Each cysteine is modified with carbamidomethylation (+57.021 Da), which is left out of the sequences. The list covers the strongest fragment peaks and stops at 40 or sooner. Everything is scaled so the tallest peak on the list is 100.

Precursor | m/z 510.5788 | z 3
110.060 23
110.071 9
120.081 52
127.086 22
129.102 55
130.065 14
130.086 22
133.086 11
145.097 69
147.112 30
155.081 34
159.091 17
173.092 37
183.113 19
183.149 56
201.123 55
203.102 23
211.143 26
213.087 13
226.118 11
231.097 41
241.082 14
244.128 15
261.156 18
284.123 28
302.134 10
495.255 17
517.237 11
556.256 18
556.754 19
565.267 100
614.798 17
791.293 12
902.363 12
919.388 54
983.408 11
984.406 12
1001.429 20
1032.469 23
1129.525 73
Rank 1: ATEVPLSWESFNK plus a sodium ion in place of a proton (+21.982 Da), site not determined (confidence 0.90)
From protein: Scinderin (Scin, Q60604)
Position in protein: 150-162
Protein's organism: Mus musculus
Observed mass: 1528.715 Da
Fragment annotation: 120.081: Imm-F, 129.102: y1-18, 130.086: y1-17, 145.097: a2, 147.112: y1, 155.081: b2-18, 159.091: Imm-W, 173.092: b2, 183.113: internal LS-18, 183.149: internal PL-28, 201.123: internal LS, 203.102: internal TE-28, 211.143: internal PL, 213.087: internal TE-18, 231.097: internal TE, 244.128: y2-17, 261.156: y2, 284.123: b3-18, 302.134: b3, 495.255: y4, 556.256: y9-18^2, 556.754: y9-17^2, 565.267: y9^2, 614.798: y10^2, 902.363: y7-17, 919.388: y7, 1032.469: y8, 1129.525: y9

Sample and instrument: The sample originates from Mus musculus. Conditions of this sample: strain: Pkd1 flox/flox; Pax8rtTA; TetOCre; material: primary kidney cell culture; extract: anti-Anks3 immunoprecipitate, 75 kDa gel band. Peptides were generated by digestion with trypsin. Instrument | Q Exactive Plus.